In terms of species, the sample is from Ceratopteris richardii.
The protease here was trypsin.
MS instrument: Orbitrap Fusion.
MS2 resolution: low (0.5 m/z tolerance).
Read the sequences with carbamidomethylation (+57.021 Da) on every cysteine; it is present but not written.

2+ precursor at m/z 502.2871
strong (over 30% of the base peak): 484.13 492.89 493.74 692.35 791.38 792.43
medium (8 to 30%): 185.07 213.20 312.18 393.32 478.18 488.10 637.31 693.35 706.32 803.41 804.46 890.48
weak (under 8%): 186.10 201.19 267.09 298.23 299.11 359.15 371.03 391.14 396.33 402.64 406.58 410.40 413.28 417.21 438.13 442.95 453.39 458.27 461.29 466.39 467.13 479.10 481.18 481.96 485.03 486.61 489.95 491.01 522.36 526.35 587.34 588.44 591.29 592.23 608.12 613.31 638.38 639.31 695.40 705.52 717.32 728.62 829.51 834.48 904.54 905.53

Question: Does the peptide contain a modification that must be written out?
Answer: No.

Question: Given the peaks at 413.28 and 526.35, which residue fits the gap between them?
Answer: Gap: 113.07 | Match: leucine or isoleucine (L/I) | Residue mass: 113.08

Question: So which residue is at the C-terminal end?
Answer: K, that is, lysine.

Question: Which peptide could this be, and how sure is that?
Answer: VLVTISDEK
Chance of being right: 0.99

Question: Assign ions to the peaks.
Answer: 492.89 precursor-H2O++, 791.38 y7, 692.35 y6, 792.43 y7 isotope, 213.20 b2, 185.07 a2, 312.18 b3, 478.18 y4, 693.35 y6 isotope, 591.29 y5, 413.28 b4, 526.35 b5, 904.54 y8, 479.10 y4 isotope, 613.31 b6, 391.14 y3, 905.53 y8 isotope